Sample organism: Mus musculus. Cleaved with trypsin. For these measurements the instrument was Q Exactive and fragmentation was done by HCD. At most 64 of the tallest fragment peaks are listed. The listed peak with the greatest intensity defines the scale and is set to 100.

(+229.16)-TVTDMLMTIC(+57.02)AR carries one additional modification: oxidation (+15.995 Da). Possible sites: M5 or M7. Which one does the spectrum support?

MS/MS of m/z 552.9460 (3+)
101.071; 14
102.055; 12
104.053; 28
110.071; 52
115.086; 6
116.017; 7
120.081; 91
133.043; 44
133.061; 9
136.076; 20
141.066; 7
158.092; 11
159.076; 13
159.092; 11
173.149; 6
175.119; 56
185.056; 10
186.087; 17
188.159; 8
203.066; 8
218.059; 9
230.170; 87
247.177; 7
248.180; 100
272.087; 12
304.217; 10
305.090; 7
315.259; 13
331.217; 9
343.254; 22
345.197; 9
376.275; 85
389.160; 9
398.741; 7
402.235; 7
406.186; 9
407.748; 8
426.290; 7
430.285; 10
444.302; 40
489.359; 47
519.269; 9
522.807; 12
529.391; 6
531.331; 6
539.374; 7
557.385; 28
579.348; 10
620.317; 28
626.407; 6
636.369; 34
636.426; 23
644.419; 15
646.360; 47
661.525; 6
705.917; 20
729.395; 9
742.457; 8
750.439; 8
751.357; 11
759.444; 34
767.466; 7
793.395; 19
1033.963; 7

A modification at M5 accounts for y(6) at 751.357 and b(5) at 793.395, whereas one at M7 does not. The modification resides on M5; written in full, (+229.16)-TVTDM(+15.99)LMTIC(+57.02)AR.

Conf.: 0.99
Matched peaks:
| m/z | ion |
|---|---|
| 104.053 | imm. M |
| 133.043 | imm. C(cam) |
| 158.092 | y(1)-NH3 |
| 175.119 | y(1) |
| 230.170 | cleaved tag |
| 331.217 | b(1) |
| 389.160 | y(3)-NH3 |
| 406.186 | y(3) |
| 430.285 | b(2) |
| 519.269 | y(4) |
| 531.331 | b(3) |
| 620.317 | y(5) |
| 646.360 | b(4) |
| 729.395 | b(5)-CH4SO |
| 751.357 | y(6) |
| 793.395 | b(5) |